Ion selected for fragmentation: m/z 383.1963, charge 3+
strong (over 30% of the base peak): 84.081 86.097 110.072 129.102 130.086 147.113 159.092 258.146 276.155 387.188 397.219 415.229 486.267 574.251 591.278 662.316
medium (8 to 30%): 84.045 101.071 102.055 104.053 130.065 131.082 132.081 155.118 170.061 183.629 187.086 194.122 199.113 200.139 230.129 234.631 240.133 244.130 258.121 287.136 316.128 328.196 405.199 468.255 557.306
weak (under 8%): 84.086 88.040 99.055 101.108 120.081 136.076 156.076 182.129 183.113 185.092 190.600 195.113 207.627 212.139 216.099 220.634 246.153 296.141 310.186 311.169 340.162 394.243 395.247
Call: KAQSAAWEEK
Certainty: 0.99
Chemical formula: C50H78N14O17; Precursor error: +0.1 ppm; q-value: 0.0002; Species: Nematostella vectensis; Measured neutral mass: 1146.567 Da
Fragment annotation:
| m/z | ion |
|---|---|
| 147.113 | y1+ |
| 276.155 | y2+ |
| 405.199 | y3+ |
| 591.278 | y4+ |
| 296.141 | y4++ |
| 662.316 | y5+ |
| 200.139 | b2+ |
| 328.196 | b3+ |
| 415.229 | b4+ |
| 486.267 | b5+ |
| 557.306 | b6+ |
| 129.102 | y1-H2O+ |
| 130.086 | y1-NH3+ |
| 258.146 | y2-H2O+ |
| 387.188 | y3-H2O+ |
| 574.251 | y4-NH3+ |
| 287.136 | y4-H2O++ |
| 182.129 | b2-H2O+ |
| 183.113 | b2-NH3+ |
| 310.186 | b3-H2O+ |
| 311.169 | b3-NH3+ |
| 397.219 | b4-H2O+ |
| 199.113 | b4-H2O++ |
| 468.255 | b5-H2O+ |
| 234.631 | b5-H2O++ |
| 101.108 | a1+ |
| 216.099 | internal-QS |
| 230.129 | internal-AW-CO |
| 258.121 | internal-AW |
| 316.128 | internal-WE |
| 84.045 | imm E-H2O |
| 84.081 | imm K-NH3 |
| 101.071 | imm Q |
| 102.055 | imm E |
| 159.092 | imm W |

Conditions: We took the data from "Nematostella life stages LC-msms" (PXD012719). Sample origin: Nematostella vectensis. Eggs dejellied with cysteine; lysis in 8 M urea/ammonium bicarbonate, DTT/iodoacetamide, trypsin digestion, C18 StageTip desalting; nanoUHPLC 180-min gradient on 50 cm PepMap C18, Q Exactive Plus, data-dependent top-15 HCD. Protein cleavage by trypsin. The peak lists were processed by MaxQuant, which moves fragments of known charge to their 1+ m/z.